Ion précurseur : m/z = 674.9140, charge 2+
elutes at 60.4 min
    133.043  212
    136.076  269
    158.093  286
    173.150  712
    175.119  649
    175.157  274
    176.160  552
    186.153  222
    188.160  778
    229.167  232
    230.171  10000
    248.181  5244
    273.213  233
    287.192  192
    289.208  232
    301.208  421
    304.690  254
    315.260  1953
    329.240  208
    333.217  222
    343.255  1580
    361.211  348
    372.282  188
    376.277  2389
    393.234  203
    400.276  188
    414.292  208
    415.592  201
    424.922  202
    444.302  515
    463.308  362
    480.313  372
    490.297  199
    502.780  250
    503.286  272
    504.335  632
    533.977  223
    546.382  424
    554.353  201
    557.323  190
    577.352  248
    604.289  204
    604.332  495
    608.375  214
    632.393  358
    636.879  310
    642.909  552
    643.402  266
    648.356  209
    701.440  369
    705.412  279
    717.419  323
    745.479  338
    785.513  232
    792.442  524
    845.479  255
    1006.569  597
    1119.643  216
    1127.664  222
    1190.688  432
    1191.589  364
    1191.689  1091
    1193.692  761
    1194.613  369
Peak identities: whole tag = 230.17 | y1 = 376.28 | a1 = 315.26 | b1 = 343.26 | y8 = 1006.57 | y6 = 792.44 | b2 = 444.30 | b5 = 701.44 | y2 = 463.31 | y5 = 705.41 | y3 = 577.35
Suggested sequence: [TMT6plex]-ITLSGANSK[TMT6plex]
Posterior probability: 0.99
Modifications: a TMT 6/10/11-plex tag on the N-terminus and a TMT 6/10/11-plex tag on K9
Calculated monoisotopic mass: 1347.8128 Da
Explained intensity: 45%
Protein match: Zinc finger protein 800 (Znf800, Q0VEE6)
Position in protein: 384-392
Protein's organism: Mus musculus
Measured neutral mass: 1347.813 Da
Stretches of unproven order: none

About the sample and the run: Material from Mus musculus was analysed. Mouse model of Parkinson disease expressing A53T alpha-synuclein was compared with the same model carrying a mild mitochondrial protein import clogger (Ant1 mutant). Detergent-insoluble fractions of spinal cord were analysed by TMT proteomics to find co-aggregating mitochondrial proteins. Sample conditions: material: spinal cord, Triton X-100 insoluble fraction; extract: 0.5% Triton X-100 insoluble fraction. Protease: trypsin. Spectra from Orbitrap Fusion Lumos.